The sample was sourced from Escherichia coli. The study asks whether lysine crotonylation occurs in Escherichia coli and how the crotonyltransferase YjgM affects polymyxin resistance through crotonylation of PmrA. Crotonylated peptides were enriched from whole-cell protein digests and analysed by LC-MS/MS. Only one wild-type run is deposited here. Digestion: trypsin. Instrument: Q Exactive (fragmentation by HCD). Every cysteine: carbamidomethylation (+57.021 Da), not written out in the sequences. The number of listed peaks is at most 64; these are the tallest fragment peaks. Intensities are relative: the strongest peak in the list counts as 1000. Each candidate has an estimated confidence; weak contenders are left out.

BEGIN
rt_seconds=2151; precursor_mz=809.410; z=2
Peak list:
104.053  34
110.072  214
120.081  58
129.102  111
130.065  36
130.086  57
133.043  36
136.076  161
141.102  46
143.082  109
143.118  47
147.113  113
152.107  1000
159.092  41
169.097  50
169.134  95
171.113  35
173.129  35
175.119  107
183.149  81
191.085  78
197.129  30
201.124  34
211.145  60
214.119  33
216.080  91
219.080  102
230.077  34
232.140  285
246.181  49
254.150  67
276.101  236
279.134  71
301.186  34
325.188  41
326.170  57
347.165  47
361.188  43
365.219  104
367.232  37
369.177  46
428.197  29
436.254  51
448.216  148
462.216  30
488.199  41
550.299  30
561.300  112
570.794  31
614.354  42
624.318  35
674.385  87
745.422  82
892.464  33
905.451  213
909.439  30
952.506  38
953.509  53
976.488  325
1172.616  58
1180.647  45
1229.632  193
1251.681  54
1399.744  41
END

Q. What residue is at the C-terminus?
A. Arginine, written R.

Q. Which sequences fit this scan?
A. SMGLGK[+68.0262]ACALITDGR
Estimated confidence: almost certain

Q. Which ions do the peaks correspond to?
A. 976.488 = y9, 232.140 = y2, 276.101 = b3, 905.451 = y8, 1229.632 = y11, 448.216 = y4, 561.300 = y5, 175.119 = y1, 219.080 = b2, 674.385 = y6, 745.422 = y7, 191.085 = a2, 1172.616 = y10, 347.165 = y3, 1399.744 = y13, 325.188 = int(GK[+68.0262]A), 367.232 = int(LGK[+68.0262]), 133.043 = imm. C(cam), 624.318 = b6-H2O, 104.053 = imm. M, 428.197 = b5-H2O

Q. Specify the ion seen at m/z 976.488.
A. The identity of the m/z 976.488 peak is y9: the last 9 residues (ACALITDGR), charge 1+.

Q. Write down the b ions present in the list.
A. b2 and b3.

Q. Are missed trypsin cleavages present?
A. There are none.